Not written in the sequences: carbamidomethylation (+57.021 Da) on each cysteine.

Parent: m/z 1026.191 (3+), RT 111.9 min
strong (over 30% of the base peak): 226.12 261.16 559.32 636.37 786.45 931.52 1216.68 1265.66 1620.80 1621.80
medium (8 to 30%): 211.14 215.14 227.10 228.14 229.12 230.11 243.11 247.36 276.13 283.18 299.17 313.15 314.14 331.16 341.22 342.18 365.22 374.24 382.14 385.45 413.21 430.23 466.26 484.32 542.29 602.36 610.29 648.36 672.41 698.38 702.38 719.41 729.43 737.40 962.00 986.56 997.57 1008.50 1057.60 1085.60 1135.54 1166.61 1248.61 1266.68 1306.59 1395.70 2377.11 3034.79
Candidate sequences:
1. GQGVIEENEVYSNTLAGVWVTTGSTPVLR - 90%
Modifications: none
Matched intensity: 17%
Cleavages seen: 7 of 28
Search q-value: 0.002
Precursor neutral mass: 3075.551 Da
Order taken from the database: G1-G3, I5-V18, W19-V20, S24-T25, P26-R29
Matched peaks:
243.11: b3
342.18: b4
365.22: y7^2+
466.26: y9^2+
484.32: y4
672.41: y6
729.43: y7
931.52: y9
1216.68: y11

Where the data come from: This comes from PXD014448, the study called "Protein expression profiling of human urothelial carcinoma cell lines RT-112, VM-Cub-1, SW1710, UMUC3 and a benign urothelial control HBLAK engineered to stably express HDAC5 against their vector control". Organism of origin: Homo sapiens. Recorded for this sample: strain: VM-CUB-1; material: cultured cells; genotype: HDAC5 overexpression (lentiviral); health: urothelial carcinoma; medium: DMEM GlutaMAX with 10% fetal calf serum. The sample was digested using trypsin. Data were collected with HCD fragmentation on Q Exactive.